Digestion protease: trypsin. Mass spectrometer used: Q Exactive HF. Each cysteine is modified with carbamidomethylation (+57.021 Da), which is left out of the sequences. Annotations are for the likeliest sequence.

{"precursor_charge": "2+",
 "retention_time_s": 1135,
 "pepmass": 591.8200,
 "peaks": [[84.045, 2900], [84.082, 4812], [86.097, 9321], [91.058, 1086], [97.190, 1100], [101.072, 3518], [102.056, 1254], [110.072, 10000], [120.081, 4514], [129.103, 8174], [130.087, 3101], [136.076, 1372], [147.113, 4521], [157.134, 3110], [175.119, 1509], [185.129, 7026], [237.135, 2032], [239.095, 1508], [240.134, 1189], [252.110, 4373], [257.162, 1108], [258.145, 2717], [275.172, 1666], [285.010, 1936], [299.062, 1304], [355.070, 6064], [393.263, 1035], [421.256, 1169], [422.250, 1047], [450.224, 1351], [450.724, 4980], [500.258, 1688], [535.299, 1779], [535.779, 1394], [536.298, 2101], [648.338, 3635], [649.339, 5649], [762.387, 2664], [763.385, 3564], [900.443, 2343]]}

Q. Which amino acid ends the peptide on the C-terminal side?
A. The residue is lysine (K).

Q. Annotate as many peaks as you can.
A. 84.05: E-H2O immonium, 84.08: K-NH3 immonium, 86.10: L/I immonium, 101.07: Q immonium, 102.06: E immonium, 110.07: H immonium, 120.08: F immonium, 129.10: y1-H2O+, 130.09: y1-NH3+, 147.11: y1+, 157.13: a2+, 185.13: b2+, 237.14: internal VH, 252.11: internal HN, 257.16: y2-H2O+, 258.15: y2-NH3+, 275.17: y2+, 393.26: a4+, 421.26: b4+, 450.22: y7++, 535.30: b5+, 648.34: y5+, 762.39: y6+

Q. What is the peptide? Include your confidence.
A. IAVHNPEFQK (prob. 99%)